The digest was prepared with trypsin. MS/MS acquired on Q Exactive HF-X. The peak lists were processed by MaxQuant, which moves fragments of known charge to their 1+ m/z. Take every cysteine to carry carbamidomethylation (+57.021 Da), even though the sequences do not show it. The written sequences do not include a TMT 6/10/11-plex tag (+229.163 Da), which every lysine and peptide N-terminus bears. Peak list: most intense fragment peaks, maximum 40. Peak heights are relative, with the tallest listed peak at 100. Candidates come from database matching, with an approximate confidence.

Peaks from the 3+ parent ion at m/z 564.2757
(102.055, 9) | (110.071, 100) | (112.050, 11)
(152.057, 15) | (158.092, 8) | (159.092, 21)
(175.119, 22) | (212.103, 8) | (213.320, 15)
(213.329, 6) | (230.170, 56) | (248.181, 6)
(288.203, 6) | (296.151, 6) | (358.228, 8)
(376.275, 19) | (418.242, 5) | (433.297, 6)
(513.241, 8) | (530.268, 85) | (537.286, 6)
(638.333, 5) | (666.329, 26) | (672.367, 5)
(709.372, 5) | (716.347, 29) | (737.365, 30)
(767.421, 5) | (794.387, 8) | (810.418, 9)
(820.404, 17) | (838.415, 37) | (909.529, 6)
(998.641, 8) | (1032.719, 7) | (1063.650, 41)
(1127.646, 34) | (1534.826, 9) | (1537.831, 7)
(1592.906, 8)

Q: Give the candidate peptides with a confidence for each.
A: SYGEATHWPNSGR, probability 0.99

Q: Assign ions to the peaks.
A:
m/z 102.055: imm E
m/z 110.071: imm H
m/z 158.092: y1-NH3
m/z 159.092: imm W
m/z 175.119: y1
m/z 212.103: internal PN
m/z 230.170: whole tag
m/z 530.268: y5
m/z 537.286: b3
m/z 638.333: a4
m/z 666.329: b4
m/z 709.372: a5
m/z 716.347: y6
m/z 737.365: b5
m/z 810.418: a6
m/z 820.404: b6-H2O
m/z 838.415: b6

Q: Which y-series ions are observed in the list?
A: y1, y5 and y6.

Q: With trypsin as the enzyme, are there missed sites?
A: It has none.

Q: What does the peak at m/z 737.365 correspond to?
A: mz=737.365; ion=b5; description=the first 5 residues (SYGEA), charge 1+

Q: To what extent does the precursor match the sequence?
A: The theoretical m/z is 564.2760, which gives an error of -0.6 ppm.